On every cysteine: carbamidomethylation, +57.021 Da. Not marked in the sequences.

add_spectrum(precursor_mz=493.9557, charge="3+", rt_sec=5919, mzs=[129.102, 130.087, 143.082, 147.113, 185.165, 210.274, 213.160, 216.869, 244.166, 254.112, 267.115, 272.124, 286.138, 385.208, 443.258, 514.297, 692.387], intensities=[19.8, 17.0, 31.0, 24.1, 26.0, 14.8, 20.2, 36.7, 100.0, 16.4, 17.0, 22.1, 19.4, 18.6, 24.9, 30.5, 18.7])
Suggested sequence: AAEIVLNAAIAAGAPK
Reliability: strong, 90%
Molecular formula: C66H114N18O20
Error: -0.3 ppm
Bond coverage: 7 of 15
From protein: Aldehyde-alcohol dehydrogenase (adhE, B4EXR9)
Location: 149-164
Organism: Proteus mirabilis
Measured neutral mass: 1478.845 Da
Residues whose order the peaks leave open: V5-I10, A12-A14
Peak labels: y1 (147.113), y2 (244.166), y5 (443.258), y6 (514.297), b2 (143.082), b3 (272.124), b4 (385.208), y1-H2O (129.102), y1-NH3 (130.087), b3-H2O (254.112), int(IV-CO) (185.165), int(IV) (213.160)

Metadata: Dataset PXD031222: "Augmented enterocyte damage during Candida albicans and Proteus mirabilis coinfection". The study covers Candida albicans and Proteus mirabilis HI4320. Sample details: strain: HI4320; medium: KBM cell culture medium; treatment: none (unconditioned medium); time: 5 h. Proteins were proteolysed with trypsin. Instrument | Q Exactive HF.